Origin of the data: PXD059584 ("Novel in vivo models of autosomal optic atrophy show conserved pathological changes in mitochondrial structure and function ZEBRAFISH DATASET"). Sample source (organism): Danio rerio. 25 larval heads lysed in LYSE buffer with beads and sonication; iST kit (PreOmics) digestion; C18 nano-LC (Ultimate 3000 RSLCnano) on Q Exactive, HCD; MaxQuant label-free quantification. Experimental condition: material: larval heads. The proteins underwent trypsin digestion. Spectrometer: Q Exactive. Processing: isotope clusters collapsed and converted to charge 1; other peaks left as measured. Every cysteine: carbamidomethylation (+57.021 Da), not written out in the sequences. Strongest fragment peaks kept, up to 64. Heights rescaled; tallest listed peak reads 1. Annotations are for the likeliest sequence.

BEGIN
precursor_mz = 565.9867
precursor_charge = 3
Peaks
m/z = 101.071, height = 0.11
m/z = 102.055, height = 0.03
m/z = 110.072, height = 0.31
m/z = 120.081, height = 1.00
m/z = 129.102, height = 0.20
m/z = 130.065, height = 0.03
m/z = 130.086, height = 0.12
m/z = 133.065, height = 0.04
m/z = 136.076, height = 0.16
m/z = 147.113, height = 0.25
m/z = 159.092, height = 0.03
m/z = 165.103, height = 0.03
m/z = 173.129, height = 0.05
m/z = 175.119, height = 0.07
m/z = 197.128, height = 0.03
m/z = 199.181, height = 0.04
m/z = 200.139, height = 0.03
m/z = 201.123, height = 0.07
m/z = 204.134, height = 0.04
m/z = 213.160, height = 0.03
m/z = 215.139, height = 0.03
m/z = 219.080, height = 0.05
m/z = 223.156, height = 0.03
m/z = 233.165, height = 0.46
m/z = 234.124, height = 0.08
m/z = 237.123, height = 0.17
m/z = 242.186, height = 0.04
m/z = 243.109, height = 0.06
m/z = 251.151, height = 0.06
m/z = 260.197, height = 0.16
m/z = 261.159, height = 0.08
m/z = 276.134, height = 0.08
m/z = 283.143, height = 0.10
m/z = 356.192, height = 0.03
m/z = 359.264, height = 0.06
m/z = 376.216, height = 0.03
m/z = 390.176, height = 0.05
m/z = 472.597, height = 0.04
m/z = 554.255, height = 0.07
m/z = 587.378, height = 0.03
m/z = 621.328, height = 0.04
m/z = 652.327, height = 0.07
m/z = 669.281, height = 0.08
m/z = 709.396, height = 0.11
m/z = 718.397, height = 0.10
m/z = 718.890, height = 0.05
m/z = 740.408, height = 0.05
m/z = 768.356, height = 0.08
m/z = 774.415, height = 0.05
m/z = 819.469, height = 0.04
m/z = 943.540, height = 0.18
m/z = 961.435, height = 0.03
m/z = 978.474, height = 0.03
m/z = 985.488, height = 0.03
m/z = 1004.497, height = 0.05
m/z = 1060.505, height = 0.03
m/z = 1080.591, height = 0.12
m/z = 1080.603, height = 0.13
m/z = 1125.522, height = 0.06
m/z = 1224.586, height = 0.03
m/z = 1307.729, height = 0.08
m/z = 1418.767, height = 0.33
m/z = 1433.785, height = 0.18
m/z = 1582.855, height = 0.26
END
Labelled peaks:
imm Q 101.071
imm E 102.055
imm H 110.072
imm F 120.081
y1-H2O 129.102
y1-NH3 130.086
y1 147.113
int(VL) 213.160
int(LH-CO) 223.156
a2 233.165
y2-H2O 242.186
int(QN) 243.109
int(LH) 251.151
y2 260.197
b2 261.159
int(FQ) 276.134
int(QNL) 356.192
y3 359.264
int(FQN) 390.176
y5 587.378
y13-H2O++ 709.396
y13++ 718.397
y9 943.540
y10 1080.603
y12 1307.729
y14 1582.855
Match: LFQNLHGALDEVVLK, 99%
Mods: none; Molecular formula: C78H126N20O22; Backbone bonds with an ion: 9 of 14; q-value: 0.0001; Protein: Procollagen-lysine,2-oxoglutarate 5-dioxygenase 1 (plod1a, A8WIN7); Precursor neutral mass: 1694.938 Da